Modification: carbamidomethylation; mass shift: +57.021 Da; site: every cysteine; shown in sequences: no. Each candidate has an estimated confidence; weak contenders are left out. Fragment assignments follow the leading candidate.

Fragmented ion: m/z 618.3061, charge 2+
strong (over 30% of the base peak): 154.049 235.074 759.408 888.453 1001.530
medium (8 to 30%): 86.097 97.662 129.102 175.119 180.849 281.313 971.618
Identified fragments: 175.119 (y1 +R), 759.408 (y5), 888.453 (y6 +E), 1001.530 (y7 +I), 235.074 (b2 +SM[Oxidation]), 86.097 (imm L/I)
Top candidate: SM[Oxidation]IEQDVK[GG]R (99%)
Mods: oxidation on M2 and a diglycine remnant of ubiquitin on K8 | Calculated monoisotopic mass: 1234.5976 Da | Precursor error: +0.0 ppm | Cleavages seen: 4 of 8 | Precursor neutral mass: 1234.598 Da | Stretches of unproven order: S1-M2, Q5-K8

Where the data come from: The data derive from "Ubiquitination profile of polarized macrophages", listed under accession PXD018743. Species: Mus musculus. Sample details: material: macrophages; treatment: interleukin-4; extract: K-ε-GG ubiquitin remnant peptide enrichment. Digested with trypsin. The spectra come from Q Exactive, and fragmentation was by HCD.